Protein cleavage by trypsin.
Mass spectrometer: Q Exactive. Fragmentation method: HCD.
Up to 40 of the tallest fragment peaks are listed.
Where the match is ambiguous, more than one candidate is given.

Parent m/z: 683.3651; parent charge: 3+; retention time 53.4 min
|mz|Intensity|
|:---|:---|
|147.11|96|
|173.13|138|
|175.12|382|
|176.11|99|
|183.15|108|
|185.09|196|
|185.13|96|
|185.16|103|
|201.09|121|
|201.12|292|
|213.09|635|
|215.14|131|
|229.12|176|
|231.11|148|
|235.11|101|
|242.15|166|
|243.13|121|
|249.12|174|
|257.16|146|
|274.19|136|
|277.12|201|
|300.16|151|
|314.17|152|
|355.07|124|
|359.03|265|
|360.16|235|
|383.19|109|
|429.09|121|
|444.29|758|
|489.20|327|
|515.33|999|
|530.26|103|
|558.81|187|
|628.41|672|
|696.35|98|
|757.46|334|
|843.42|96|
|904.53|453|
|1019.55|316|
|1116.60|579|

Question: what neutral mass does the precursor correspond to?
Multiplying (m/z − 1.00728) by 3 gives a neutral mass of 2047.073 Da.

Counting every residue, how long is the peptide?
Residues: 19.

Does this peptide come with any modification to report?
Nope.

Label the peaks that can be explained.
175.12 = y1 +R | 274.19 = y2 +V | 444.29 = y4 +GI | 515.33 = y5 +A | 628.41 = y6 +I | 757.46 = y7 +E | 904.53 = y8 +F | 1019.55 = y9 +D | 1116.60 = y10 +P | 558.81 = y10(2+) | 249.12 = b2 +FT | 257.16 = y2-NH3 | 231.11 = b2-H2O | 530.26 = b5-H2O | 843.42 = b8-H2O | 173.13 = TV-CO internal | 185.09 = PD-CO internal | 185.13 = AL internal | 201.09 = EA internal | 201.12 = TV internal | 213.09 = PD internal | 215.14 = LE-CO internal | 229.12 = VE internal | 242.15 = IAG internal | 243.13 = LE internal | 277.12 = FE internal | 300.16 = VEA internal | 314.17 = EAL internal | 360.16 = PDF internal | 489.20 = PDFE internal

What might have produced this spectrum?
FTVEALEAAPDFEIAGIVR (prob. 0.99)

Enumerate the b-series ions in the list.
b2.

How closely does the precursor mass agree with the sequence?
The m/z should be 683.3615 in theory, so the error is +5.3 ppm.

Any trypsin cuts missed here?
The peptide contains none.